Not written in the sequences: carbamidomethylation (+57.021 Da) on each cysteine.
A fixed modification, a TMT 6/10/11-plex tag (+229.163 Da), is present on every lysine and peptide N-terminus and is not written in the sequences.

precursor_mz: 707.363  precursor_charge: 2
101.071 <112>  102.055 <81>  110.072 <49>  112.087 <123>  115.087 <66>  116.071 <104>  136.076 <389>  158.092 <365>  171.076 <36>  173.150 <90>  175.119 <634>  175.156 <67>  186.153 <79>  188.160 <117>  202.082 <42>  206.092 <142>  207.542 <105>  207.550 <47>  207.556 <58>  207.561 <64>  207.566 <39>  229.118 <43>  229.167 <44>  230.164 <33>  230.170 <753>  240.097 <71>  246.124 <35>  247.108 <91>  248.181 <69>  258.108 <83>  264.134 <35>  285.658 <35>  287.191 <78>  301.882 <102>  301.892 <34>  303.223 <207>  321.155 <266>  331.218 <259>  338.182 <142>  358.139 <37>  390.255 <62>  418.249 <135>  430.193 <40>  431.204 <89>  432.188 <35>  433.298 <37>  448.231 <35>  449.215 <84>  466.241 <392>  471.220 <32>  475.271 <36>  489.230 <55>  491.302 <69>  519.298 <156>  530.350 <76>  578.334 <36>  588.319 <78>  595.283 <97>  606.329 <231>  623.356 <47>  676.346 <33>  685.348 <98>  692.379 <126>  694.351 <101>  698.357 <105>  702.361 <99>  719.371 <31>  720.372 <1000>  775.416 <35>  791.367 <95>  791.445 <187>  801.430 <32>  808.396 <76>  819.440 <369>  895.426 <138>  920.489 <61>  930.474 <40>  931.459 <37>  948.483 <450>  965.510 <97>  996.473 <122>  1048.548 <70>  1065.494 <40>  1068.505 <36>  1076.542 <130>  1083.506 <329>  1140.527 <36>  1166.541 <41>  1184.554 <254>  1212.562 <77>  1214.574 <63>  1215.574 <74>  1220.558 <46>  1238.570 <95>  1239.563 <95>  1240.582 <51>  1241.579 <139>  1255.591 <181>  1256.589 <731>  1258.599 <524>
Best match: TSTSNVEQYR
Probability: 0.99
Modifications: only the fixed ones
Formula: C56[13C]4H97N16[15N]O22
Share of listed intensity explained: 65%
Bond coverage: 9 of 9
Protein: Nucleoprotein TPR (Tpr, F6ZDS4)
Location: 1031-1040
Measured neutral mass: 1412.711 Da
Order not fixed by the main ion series: none
Peak assignments:
m/z 101.071: imm(Q)
m/z 102.055: imm(E)
m/z 112.087: imm(R-NH3)
m/z 136.076: imm(Y)
m/z 158.092: y_1-NH3
m/z 175.119: y_1
m/z 202.082: internal-SN
m/z 229.118: internal-VE
m/z 230.170: tag ion
m/z 240.097: internal-EQ-H2O
m/z 258.108: internal-EQ
m/z 303.223: a_1
m/z 321.155: y_2-NH3
m/z 331.218: b_1
m/z 338.182: y_2
m/z 390.255: a_2
m/z 418.249: b_2
m/z 430.193: internal-SNVE
m/z 448.231: y_3-H2O
m/z 449.215: y_3-NH3
m/z 466.241: y_3
m/z 471.220: internal-NVEQ
m/z 491.302: a_3
m/z 519.298: b_3
m/z 578.334: a_4
m/z 588.319: b_4-H2O
m/z 595.283: y_4
m/z 606.329: b_4
m/z 676.346: y_5-H2O
m/z 692.379: a_5
m/z 694.351: y_5
m/z 698.357: p-H2O++
m/z 702.361: b_5-H2O
m/z 720.372: b_5
m/z 791.367: y_6-NH3
m/z 791.445: a_6
m/z 801.430: b_6-H2O
m/z 808.396: y_6
m/z 819.440: b_6
m/z 895.426: y_7
m/z 920.489: a_7
m/z 930.474: b_7-H2O
m/z 931.459: b_7-NH3
m/z 948.483: b_7
m/z 996.473: y_8
m/z 1048.548: a_8
m/z 1065.494: y_9-H2O
m/z 1076.542: b_8
m/z 1083.506: y_9

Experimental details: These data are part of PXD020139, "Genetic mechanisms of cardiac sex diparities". Material from Mus musculus was analysed. Recorded for this sample: material: heart; mixed conditions: sexes and strains or genotypes in one TMT set; fraction: 3. The protein sample was treated with trypsin for digestion. MS/MS on Q Exactive HF, fragmentation by HCD.